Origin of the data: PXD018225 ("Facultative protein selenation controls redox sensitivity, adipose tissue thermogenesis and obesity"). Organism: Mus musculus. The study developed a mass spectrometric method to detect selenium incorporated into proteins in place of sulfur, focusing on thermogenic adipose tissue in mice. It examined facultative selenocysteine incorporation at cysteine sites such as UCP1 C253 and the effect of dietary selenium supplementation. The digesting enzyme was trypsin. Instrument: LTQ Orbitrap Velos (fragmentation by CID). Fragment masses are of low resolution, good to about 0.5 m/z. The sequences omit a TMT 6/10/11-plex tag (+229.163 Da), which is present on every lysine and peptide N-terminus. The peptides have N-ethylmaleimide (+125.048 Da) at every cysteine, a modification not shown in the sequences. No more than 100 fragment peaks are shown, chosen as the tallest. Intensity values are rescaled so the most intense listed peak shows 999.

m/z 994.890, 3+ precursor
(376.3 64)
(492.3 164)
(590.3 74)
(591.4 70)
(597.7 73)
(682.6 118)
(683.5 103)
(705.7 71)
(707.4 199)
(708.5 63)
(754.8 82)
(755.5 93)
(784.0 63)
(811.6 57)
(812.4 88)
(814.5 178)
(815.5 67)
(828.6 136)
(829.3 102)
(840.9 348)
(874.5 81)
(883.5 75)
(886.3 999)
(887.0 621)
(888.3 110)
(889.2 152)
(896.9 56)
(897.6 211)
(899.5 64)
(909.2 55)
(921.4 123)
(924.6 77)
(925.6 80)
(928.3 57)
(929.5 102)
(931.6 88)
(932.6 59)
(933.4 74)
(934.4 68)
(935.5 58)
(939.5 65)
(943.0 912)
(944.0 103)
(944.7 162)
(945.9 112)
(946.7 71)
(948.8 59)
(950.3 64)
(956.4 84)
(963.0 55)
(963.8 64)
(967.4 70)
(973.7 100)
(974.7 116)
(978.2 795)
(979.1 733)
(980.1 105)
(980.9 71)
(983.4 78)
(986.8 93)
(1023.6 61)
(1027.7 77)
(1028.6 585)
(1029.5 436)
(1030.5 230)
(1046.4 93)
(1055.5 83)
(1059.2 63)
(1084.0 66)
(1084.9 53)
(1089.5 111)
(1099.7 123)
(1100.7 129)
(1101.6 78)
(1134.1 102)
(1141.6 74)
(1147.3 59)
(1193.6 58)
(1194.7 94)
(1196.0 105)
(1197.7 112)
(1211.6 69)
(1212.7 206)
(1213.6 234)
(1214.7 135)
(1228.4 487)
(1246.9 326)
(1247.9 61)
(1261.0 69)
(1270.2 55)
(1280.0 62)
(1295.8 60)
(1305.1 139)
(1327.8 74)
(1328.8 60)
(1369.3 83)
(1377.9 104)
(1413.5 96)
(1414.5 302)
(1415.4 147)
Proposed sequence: FDVQSSLKYEDLAPCITLK, probability 99%
Mods: only the fixed ones | Formula: C128[13C]12H223N26[15N]3O39S | Monoisotopic mass: 2981.6392 Da | Matched intensity: 34% | Backbone bonds with an ion: 10 of 18 | Source protein: Tripeptidyl-peptidase 2 (Tpp2, Q64514) | Organism: Mus musculus
Peak labels: 886.3 = b11(2+); 943.0 = b12(2+); 978.2 = b13(2+); 1028.6 = y6; 1029.5 = y6 isotope; 1212.7 = y8; 492.3 = b2; 828.6 = b10(2+); 1099.7 = y7; 682.6 = b8(2+); 1089.5 = y14(2+); 1194.7 = y8-18; 931.6 = y5; 1327.8 = y9; 590.3 = y3; 376.3 = y1; 1328.8 = y9 isotope; 932.6 = y5 isotope